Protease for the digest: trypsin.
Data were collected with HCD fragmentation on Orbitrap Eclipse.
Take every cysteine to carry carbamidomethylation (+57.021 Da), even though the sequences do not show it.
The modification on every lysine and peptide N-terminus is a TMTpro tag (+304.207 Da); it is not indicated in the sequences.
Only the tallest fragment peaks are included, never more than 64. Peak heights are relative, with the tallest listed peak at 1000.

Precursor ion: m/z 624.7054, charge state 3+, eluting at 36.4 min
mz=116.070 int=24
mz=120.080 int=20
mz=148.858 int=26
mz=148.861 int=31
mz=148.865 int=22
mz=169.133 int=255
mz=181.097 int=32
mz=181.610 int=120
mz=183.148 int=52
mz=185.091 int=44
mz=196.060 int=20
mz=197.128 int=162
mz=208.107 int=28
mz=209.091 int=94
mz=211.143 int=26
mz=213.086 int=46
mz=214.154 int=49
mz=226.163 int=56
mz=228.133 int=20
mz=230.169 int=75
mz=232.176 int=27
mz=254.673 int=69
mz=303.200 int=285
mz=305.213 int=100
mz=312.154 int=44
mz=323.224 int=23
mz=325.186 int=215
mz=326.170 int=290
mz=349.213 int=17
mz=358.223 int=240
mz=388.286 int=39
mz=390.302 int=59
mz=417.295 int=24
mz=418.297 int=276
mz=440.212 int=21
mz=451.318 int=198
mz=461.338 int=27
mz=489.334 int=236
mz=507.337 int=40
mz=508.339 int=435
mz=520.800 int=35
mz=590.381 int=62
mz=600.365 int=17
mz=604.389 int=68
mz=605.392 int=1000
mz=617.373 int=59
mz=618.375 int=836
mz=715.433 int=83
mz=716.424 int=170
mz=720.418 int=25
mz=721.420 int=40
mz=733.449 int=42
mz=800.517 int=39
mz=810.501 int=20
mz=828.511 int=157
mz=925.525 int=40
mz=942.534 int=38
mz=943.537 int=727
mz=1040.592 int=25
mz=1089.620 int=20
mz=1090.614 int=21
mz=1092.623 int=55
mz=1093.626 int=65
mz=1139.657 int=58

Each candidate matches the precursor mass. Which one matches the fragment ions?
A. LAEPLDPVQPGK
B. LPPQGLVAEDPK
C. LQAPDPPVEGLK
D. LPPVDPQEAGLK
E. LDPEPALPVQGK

Select A (LAEPLDPVQPGK). Matched ions (b and y): 15 for A, 3 for B, 3 for C, 3 for D and 6 for E.

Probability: 99%
Assignments:
m/z 169.133: int PV-28
m/z 183.148: int PL-28
m/z 185.091: int DP-28
m/z 197.128: int PV
m/z 211.143: int PL
m/z 213.086: int DP
m/z 226.163: y1(2+)
m/z 228.133: int VQ
m/z 254.673: y2(2+)
m/z 303.200: y3(2+)
m/z 305.213: tag ion
m/z 312.154: int DPV
m/z 325.186: int PVQ
m/z 326.170: int PLD
m/z 390.302: a1
m/z 418.297: b1
m/z 440.212: int DPVQ
m/z 451.318: y1
m/z 461.338: a2
m/z 489.334: b2
m/z 508.339: y2
m/z 590.381: a3
m/z 600.365: b3-18
m/z 605.392: y3
m/z 618.375: b3
m/z 715.433: b4
m/z 716.424: y4-17
m/z 733.449: y4
m/z 800.517: a5
m/z 810.501: b5-18
m/z 828.511: b5
m/z 925.525: b6-18
m/z 943.537: b6
m/z 1040.592: b7
m/z 1139.657: b8